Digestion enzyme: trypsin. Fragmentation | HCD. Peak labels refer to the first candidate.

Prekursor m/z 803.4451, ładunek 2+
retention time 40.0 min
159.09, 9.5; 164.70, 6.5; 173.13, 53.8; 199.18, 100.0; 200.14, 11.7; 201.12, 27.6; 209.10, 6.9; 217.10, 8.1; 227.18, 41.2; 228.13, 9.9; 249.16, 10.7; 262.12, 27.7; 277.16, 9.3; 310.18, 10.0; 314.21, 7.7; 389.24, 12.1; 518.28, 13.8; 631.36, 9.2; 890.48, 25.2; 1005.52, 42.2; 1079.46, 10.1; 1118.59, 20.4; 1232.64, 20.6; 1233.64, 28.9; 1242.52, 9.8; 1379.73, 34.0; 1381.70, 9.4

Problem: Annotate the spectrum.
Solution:
ion	m/z
a2	199.18
internal NL-CO	200.14
b2	227.18
internal NL	228.13
internal FN	262.12
y3	389.24
y4	518.28
y5	631.36
y8	890.48
y9	1005.52
y10	1118.59
y11	1232.64
y11 13C	1233.64
y12	1379.73

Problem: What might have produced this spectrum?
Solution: IIFNLDSTALEELK
Reliability: almost certain, 99%

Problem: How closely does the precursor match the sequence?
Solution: The theoretical value, m/z 803.4403, yields a relative error of +5.9 ppm.

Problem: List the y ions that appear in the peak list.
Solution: y3, y4, y5, y8, y9, y10, y11 and y12.